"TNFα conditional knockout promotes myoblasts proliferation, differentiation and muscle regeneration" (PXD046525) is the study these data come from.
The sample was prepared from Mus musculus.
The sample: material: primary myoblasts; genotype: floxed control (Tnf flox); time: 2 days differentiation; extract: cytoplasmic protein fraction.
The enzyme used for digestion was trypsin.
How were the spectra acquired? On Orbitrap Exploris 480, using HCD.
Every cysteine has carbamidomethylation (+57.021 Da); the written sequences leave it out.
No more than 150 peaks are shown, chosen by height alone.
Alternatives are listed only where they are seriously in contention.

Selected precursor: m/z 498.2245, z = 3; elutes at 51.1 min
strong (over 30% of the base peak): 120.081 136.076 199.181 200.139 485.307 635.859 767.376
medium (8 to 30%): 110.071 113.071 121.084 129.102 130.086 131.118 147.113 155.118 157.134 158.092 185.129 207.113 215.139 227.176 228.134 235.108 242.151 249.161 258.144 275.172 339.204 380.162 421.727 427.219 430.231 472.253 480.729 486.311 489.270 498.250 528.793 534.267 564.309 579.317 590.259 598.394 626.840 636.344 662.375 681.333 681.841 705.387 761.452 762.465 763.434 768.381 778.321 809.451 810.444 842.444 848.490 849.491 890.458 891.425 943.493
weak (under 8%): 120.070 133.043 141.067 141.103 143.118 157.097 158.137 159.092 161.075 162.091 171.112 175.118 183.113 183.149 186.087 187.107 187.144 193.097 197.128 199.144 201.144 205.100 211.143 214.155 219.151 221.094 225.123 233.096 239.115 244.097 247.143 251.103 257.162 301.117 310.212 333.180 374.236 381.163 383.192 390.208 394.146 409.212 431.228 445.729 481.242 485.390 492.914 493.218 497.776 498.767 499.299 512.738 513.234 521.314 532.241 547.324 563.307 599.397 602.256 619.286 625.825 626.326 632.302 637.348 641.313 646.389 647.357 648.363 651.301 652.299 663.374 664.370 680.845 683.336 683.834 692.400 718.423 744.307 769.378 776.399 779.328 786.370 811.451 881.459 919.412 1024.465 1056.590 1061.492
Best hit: GMDQGLLGMCPGEK, probable, 90%
PTMs: only the fixed ones
Bond coverage: 7 of 13
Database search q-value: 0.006
From protein: Peptidyl-prolyl cis-trans isomerase FKBP10 (Fkbp10, Q61576)
Protein positions: 212-225
Organism: Mus musculus
Residues whose order the peaks leave open: G1-Q4, G5-L6, G8-M9, G12-E13
Assigned peaks: 147.113 y1; 333.180 y3; 430.231 y4; 590.259 y5; 778.321 y7; 1061.492 y10; 602.256 b6; 129.102 y1-18; 130.086 y1-17; 258.144 y2-18; 161.075 a2; 133.043 imm. C(cam); 779.328 y7 M+1